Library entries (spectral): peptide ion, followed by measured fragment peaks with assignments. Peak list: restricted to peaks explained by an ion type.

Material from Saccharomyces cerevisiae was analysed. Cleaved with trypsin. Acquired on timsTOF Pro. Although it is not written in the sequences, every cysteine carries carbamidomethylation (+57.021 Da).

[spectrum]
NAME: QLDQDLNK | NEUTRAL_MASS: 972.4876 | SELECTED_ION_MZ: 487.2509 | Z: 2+
"m/z (Th)","I (%)","label"
"244.1287","5","y(2)-NH3"
"339.1609","9","b(3)-H2O"
"357.1829","3","b(3)"
"359.1175","12","internal DQD"
"374.2343","13","y(3)"
"467.2188","4","b(4)-H2O"
"472.2018","6","internal LDQD"
"582.2496","46","b(5)-H2O"
"583.2297","7","b(5)-NH3"
"599.3152","3","y(5)-H2O"
"600.2990","20","y(5)-NH3"
"617.3232","15","y(5)"
"695.3361","24","b(6)-H2O"
"713.3371","4","b(6)"
"715.3245","21","y(6)-NH3"
"732.3474","100","y(6)"
"809.3771","12","b(7)-H2O"
"845.4446","10","y(7)"
Certainty: 99%

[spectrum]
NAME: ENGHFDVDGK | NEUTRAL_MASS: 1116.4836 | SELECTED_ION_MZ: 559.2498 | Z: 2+
"m/z (Th)","I (%)","label"
"283.1035","1","b(3)-H2O"
"301.1453","1","y(3)-H2O"
"319.1617","8","y(3)"
"410.1780","5","a(4)"
"418.2273","12","y(4)"
"420.1622","4","b(4)-H2O"
"421.1429","2","b(4)-NH3"
"438.1743","1","b(4)"
"494.7260","6","y(9)++"
"499.2287","1","internal HFDV"
"533.2552","6","y(5)"
"585.2395","2","b(5)"
"662.3101","1","y(6)-H2O"
"680.3203","14","y(6)"
"682.2494","10","b(6)-H2O"
"700.2624","10","b(6)"
"781.3228","4","b(7)-H2O"
"782.2985","1","b(7)-NH3"
"799.3311","6","b(7)"
"817.3854","10","y(7)"
"874.4085","8","y(8)"
"896.3528","2","b(8)-H2O"
"914.3571","8","b(8)"
"953.3719","1","b(9)-H2O"
"971.3800","2","b(9)"
"988.4430","2","y(9)"
"1117.4908","100","parent"
Certainty: 99%

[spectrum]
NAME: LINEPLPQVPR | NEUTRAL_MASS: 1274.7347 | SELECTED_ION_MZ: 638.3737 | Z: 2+
"m/z (Th)","I (%)","label"
"199.1780","4","a(2)"
"272.1701","14","y(2)"
"341.2148","15","b(3)"
"442.2618","5","a(4)"
"454.2285","7","internal INEP"
"470.2621","11","b(4)"
"516.2836","4","y(9)-H2O++"
"549.3053","12","b(5)-H2O"
"567.3106","5","b(5)"
"596.3489","57","y(5)"
"629.8633","7","parent-NH3++"
"806.4843","100","y(7)"
"935.5263","8","y(8)"
"1049.5775","14","y(9)"
Certainty: 99%

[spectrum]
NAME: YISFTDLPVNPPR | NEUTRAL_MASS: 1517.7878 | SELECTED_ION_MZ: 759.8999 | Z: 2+
"m/z (Th)","I (%)","label"
"249.1573","5","a(2)"
"277.1566","7","b(2)"
"340.1952","5","y(6)++"
"352.1981","5","y(3)-NH3"
"364.1873","7","b(3)"
"369.2245","34","y(3)"
"451.1810","16","internal SFTD"
"511.2546","4","b(4)"
"578.3082","7","y(10)++"
"612.3047","9","b(5)"
"612.8221","5","y(11)-H2O++"
"621.8311","15","y(11)++"
"669.3659","17","y(12)-H2O++"
"679.3890","100","y(6)"
"699.3367","5","a(6)"
"709.3210","15","b(6)-H2O"
"727.3276","9","b(6)"
"751.3964","19","parent-NH3++"
"792.4653","38","y(7)"
"812.4149","12","a(7)"
"840.4081","8","b(7)"
"907.4974","14","y(8)"
"1008.5443","11","y(9)"
"1009.5500","11","y(9) isotope"
Certainty: 99%